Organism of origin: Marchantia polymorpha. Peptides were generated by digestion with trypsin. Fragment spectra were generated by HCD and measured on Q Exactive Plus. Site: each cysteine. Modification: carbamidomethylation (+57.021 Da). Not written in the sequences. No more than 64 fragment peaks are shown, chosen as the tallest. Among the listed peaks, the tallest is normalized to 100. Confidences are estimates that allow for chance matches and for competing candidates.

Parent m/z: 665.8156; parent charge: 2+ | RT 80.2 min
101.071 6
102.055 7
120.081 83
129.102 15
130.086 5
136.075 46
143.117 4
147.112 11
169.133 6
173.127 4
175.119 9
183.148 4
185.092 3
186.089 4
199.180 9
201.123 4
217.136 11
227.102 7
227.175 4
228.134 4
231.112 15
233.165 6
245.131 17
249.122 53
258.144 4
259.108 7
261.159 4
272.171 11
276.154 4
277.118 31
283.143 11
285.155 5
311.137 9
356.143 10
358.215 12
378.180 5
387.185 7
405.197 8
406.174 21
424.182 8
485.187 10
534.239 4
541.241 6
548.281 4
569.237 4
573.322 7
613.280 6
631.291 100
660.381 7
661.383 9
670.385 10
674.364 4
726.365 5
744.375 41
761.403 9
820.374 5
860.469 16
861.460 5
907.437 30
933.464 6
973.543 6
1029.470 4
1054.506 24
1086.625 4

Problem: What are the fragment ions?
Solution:
| m/z | ion |
|---|---|
| 102.055 | a1+ |
| 120.081 | imm F |
| 129.102 | y1-H2O+ |
| 130.086 | y1-NH3+ |
| 136.075 | imm Y |
| 147.112 | y1+ |
| 227.102 | internal PE |
| 249.122 | a2+ |
| 258.144 | y2-H2O+ |
| 259.108 | b2-H2O+ |
| 276.154 | y2+ |
| 277.118 | b2+ |
| 283.143 | internal FY-CO |
| 311.137 | internal FY |
| 356.143 | internal PEE |
| 387.185 | y3-H2O+ |
| 405.197 | y3+ |
| 406.174 | b3-H2O+ |
| 424.182 | b3+ |
| 485.187 | internal PEEE |
| 534.239 | y4+ |
| 569.237 | b4-H2O+ |
| 613.280 | y5-H2O+ |
| 631.291 | y5+ |
| 726.365 | y6-H2O+ |
| 744.375 | y6+ |
| 907.437 | y7+ |
| 1054.506 | y8+ |

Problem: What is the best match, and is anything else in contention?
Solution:
* EFFYLPEEEK, very high, 99%

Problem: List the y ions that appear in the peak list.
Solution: y1, y2, y3, y4, y5, y6, y7 and y8.

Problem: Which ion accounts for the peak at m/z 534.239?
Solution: The ion y4+ gives the peak at m/z 534.239; it corresponds to the last 4 residues (EEEK), charge 1+.

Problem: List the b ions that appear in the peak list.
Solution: b2 and b3.